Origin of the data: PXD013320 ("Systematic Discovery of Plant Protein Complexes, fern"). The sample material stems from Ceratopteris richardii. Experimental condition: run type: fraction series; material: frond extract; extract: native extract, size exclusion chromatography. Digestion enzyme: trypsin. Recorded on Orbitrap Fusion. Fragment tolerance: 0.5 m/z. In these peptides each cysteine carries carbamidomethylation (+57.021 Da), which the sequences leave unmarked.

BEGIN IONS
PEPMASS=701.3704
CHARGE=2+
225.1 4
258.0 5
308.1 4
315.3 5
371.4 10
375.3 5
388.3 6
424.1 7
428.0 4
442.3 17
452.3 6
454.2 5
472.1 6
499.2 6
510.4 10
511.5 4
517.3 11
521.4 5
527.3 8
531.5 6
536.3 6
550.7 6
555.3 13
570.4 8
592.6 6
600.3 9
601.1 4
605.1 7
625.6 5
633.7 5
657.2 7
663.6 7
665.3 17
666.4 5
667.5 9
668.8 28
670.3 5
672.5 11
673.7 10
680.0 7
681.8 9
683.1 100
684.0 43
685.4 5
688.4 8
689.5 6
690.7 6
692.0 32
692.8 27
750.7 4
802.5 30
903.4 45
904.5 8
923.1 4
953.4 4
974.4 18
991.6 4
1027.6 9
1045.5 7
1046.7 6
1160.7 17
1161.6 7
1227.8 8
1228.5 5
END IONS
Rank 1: LQDAATTPTQTVR
Certainty: 0.99
Lower-ranked matches: none
Precursor mass error: +0.2 ppm
Taxon: Ceratopteris richardii
Precursor neutral mass: 1400.726 Da
Annotation:
375.3	y3
802.5	y7
903.4	y8
452.3	y8^2+
974.4	y9
1045.5	y10
1160.7	y11
428.0	b4
499.2	b5
600.3	b6
1027.6	b10
1227.8	b12
225.1	b2-NH3
683.1	b7-H2O
692.0	prec-H2O^2+
601.1	b6 13C
684.0	b7-H2O 13C
904.5	y8 13C
1161.6	y11 13C